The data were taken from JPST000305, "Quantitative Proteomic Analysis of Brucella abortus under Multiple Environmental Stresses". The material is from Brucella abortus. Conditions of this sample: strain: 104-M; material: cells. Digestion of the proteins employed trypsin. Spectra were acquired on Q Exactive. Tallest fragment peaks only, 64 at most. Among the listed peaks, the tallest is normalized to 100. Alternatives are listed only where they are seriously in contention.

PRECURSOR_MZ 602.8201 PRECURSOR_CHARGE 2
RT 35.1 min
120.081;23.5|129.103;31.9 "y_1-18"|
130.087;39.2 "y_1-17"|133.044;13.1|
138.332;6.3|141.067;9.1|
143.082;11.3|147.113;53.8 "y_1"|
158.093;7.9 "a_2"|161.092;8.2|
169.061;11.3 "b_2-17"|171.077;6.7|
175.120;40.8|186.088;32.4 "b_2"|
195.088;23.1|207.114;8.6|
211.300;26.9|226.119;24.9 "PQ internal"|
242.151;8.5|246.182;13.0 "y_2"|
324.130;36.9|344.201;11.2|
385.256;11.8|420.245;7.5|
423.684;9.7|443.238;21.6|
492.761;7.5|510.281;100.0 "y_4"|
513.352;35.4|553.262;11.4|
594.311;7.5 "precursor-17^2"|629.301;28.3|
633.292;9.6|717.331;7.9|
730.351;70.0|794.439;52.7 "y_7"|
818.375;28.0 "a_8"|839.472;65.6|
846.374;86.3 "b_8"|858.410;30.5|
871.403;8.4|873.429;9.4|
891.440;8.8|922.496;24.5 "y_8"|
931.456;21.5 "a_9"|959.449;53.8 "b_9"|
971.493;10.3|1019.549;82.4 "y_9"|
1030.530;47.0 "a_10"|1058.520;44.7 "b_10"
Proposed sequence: ANPQAVNELVK with a sodium ion in place of a proton (+21.982 Da) (unlocalised) 0.90
Measured neutral mass: 1203.626 Da